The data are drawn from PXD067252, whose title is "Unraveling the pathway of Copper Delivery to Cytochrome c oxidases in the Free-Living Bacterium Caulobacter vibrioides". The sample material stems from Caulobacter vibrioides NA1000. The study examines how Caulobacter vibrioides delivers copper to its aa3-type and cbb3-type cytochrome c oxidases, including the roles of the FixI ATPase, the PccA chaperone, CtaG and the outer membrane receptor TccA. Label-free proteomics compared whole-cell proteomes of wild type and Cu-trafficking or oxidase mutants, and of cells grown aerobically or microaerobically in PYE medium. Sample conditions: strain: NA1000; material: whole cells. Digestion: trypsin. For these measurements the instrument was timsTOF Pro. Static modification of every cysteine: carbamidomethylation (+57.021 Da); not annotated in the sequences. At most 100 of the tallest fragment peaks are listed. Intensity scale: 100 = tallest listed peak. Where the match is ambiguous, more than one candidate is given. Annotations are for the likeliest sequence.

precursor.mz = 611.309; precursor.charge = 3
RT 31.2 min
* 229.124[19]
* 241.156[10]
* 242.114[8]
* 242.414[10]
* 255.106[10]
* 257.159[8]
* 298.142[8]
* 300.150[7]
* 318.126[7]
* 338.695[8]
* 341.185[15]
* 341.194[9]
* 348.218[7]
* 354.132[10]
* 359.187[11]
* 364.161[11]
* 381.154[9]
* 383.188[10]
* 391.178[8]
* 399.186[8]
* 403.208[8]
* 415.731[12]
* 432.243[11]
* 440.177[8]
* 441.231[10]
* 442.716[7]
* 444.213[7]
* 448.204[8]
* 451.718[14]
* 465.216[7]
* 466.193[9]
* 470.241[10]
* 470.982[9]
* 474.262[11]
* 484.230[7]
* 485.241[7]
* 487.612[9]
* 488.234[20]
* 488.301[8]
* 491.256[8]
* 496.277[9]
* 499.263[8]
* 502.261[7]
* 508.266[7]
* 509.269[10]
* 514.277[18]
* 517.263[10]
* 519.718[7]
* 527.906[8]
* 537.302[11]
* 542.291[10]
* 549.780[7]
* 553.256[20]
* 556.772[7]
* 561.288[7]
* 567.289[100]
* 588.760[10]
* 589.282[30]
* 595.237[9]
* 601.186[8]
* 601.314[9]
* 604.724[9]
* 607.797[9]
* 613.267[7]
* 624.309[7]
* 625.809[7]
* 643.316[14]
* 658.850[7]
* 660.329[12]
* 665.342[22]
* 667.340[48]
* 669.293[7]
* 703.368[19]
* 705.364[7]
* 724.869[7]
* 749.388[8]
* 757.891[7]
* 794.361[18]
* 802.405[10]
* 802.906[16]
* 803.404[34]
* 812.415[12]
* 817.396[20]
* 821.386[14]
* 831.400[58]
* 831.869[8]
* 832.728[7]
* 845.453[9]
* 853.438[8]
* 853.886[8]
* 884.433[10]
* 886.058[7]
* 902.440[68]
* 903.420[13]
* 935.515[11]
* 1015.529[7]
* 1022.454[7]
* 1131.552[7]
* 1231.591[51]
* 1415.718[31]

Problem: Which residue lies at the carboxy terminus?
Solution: K = lysine.

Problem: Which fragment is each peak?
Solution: 341.194 -> y3 +HGK, 470.241 -> y4 +E, 567.289 -> y5 +P, 831.400 -> y7 +YT, 902.440 -> y8 +A, 451.718 -> y8^2, 1015.529 -> y9 +I, 508.266 -> y9^2, 1231.591 -> y11 +TD, 1415.718 -> y13 +AI, 802.405 -> y15^2 +ST, 488.234 -> b5, 601.314 -> b6 +I, 817.396 -> b8 +TD, 884.433 -> y8-H2O, 442.716 -> y8-H2O^2, 499.263 -> y9-H2O^2, 556.772 -> y10-H2O^2, 607.797 -> y11-NH3^2, 298.142 -> b3-H2O, 399.186 -> b4-H2O, 364.161 -> PEH internal, 802.906 -> y15^2 isotope

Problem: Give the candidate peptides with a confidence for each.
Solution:
#1 VESTAITDIAYTPEHGK, firm

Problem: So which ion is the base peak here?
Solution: m/z 567.289 is assigned as y5, that is, the last 5 residues (PEHGK), charge 1+.

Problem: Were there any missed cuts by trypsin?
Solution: No.

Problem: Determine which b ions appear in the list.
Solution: b5, b6 and b8.

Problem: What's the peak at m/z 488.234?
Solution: The m/z 488.234 peak is b5, meaning the first 5 residues (VESTA), charge 1+.